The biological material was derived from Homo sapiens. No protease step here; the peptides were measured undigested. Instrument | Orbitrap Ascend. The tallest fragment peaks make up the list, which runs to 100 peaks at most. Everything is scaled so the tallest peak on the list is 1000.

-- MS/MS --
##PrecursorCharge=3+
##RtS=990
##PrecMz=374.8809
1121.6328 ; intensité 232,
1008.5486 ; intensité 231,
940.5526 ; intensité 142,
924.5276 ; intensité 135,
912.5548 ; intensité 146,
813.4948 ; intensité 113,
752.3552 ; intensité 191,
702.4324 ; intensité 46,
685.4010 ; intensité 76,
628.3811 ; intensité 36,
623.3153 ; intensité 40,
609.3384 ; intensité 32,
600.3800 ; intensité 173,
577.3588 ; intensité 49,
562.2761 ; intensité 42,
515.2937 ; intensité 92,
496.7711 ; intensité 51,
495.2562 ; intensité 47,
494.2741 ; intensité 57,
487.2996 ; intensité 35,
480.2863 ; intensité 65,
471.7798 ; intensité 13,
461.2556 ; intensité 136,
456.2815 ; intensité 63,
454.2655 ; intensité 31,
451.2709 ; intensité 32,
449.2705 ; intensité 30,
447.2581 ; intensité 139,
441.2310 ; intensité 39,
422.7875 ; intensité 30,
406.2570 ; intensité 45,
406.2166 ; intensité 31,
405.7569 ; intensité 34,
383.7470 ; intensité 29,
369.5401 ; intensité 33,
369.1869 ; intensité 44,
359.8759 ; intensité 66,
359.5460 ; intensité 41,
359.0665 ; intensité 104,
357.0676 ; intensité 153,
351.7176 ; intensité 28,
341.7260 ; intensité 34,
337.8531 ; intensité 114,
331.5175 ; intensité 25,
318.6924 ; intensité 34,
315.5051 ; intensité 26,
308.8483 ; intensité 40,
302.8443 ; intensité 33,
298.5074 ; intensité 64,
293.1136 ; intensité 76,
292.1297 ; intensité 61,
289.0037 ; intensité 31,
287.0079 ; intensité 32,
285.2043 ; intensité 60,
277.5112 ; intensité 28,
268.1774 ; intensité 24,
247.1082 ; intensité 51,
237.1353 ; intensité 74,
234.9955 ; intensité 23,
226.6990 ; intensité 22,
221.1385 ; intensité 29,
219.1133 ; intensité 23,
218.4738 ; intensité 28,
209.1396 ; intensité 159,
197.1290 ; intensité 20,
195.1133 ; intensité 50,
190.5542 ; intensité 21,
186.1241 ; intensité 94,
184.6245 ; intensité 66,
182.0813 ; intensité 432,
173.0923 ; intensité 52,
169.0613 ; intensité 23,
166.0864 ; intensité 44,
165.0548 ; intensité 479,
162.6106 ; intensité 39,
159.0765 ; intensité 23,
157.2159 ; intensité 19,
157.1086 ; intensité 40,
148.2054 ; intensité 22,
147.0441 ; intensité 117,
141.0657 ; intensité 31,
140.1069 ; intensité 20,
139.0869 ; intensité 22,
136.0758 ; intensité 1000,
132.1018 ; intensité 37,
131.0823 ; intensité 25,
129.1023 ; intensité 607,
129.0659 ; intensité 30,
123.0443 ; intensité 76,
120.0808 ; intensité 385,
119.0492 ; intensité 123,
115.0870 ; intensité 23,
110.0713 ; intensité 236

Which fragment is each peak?
136.0758 (Y immonium); 182.0813 (y1); 184.6245 (b3-H2O++); 268.1774 (b2-NH3); 285.2043 (b2); 292.1297 (y2-H2O); 293.1136 (y2-NH3); 487.2996 (a4); 495.2562 (y4); 515.2937 (b4); 600.3800 (a5); 628.3811 (b5); 685.4010 (b6); 813.4948 (b7); 924.5276 (b8-NH3)

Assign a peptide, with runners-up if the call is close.
1. RKTELGKQY | 0.99

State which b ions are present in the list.
b2, b4, b5, b6 and b7.

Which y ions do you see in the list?
y1 and y4.

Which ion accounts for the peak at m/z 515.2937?
The ion b4 gives the peak at m/z 515.2937; it corresponds to the first 4 residues (RKTE), charge 1+.